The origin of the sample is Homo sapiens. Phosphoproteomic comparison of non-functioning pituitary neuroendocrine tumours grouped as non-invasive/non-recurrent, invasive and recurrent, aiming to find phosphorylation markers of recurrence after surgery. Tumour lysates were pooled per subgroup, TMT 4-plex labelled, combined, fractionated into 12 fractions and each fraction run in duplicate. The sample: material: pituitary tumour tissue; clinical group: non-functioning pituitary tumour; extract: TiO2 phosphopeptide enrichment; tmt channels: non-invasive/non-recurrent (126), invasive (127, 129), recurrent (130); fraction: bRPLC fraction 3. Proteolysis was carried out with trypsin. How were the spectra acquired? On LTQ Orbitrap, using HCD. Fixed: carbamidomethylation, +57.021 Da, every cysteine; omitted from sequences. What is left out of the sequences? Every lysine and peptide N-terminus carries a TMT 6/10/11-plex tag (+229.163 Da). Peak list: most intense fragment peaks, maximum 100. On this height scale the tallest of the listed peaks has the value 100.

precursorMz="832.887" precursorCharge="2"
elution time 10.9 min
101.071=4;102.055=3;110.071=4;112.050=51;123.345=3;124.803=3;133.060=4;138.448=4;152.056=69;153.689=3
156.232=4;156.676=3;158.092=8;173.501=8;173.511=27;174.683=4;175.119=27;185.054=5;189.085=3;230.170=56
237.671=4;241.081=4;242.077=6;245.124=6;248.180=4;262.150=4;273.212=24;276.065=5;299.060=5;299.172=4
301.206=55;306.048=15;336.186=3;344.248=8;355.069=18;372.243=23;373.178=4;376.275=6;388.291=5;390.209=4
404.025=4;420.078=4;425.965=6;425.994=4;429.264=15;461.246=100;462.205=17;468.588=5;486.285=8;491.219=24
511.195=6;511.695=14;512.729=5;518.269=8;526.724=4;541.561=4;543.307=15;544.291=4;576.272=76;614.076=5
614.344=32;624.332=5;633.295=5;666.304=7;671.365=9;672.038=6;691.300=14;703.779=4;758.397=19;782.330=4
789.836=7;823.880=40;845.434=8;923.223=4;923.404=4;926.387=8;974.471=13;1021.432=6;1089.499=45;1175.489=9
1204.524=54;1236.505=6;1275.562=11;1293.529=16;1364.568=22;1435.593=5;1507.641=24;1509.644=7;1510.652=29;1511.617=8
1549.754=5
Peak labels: 101.071 (imm(Q)) | 102.055 (imm(E)) | 158.092 (y1-NH3) | 175.119 (y1) | 230.170 (cleaved tag) | 245.124 (y2-NH3) | 262.150 (y2) | 273.212 (a1) | 301.206 (b1) | 344.248 (a2) | 372.243 (b2) | 373.178 (y3-NH3) | 390.209 (y3) | 429.264 (b3) | 461.246 (y4) | 486.285 (b4) | 543.307 (b5) | 576.272 (y5) | 614.344 (b6) | 671.365 (b7) | 691.300 (y6) | 758.397 (b8) | 823.880 (parent-H2O²⁺) | 845.434 (b9) | 974.471 (b10) | 1089.499 (b11) | 1204.524 (b12) | 1236.505 (y13) | 1275.562 (b13) | 1293.529 (y14) | 1364.568 (y15)
Ranked matches:
1. AAGGGAGSSEDDAQSR [0.99]
Modifications: only the fixed ones
Elemental formula: C61[13C]4H106N21[15N]O29
Calculated mass: 1663.7601 Da
Share of listed intensity explained: 58%
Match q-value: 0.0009